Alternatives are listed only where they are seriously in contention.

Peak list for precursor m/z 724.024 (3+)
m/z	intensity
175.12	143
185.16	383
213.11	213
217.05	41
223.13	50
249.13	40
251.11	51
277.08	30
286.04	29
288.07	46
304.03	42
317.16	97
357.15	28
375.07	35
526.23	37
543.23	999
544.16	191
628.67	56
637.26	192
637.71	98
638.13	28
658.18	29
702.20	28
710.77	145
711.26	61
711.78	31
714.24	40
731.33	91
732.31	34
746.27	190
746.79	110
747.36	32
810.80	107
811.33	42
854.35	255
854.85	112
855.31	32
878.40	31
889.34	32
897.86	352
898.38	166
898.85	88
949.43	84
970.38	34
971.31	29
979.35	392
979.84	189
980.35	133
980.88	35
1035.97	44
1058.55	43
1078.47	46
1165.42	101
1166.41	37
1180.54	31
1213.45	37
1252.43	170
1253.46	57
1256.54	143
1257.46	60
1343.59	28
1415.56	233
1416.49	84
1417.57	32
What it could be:
- VLYSSEAFPTNFRDPEAAR (0.99)
Molecular formula: C97H144N26O31; Intensity explained: 56%; Backbone bonds with an ion: 12 of 18; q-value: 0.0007; Observed mass: 2169.050 Da; Peptide ends: one end was not made by the enzyme; Order taken from the database: P9-R13, P15-E16
Interpreted peaks: 175.12 [y1] | 185.16 [a2] | 213.11 [b2] | 317.16 [y3] | 526.23 [y5-NH3] | 543.23 [y5] | 544.16 [y5 M+1] | 637.26 [y11^2] | 658.18 [y6] | 710.77 [y12^2] | 746.27 [y13^2] | 810.80 [y14^2] | 854.85 [y15^2] | 897.86 [y16^2] | 970.38 [y17-H2O^2] | 979.35 [y17^2] | 1035.97 [y18^2] | 1256.54 [y11-NH3] | 1257.46 [y11-NH3 M+1]

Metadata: Digested with trypsin. The technique used to fragment the peptides was HCD. Fragments were measured at unit resolution, so match them within 0.5 m/z.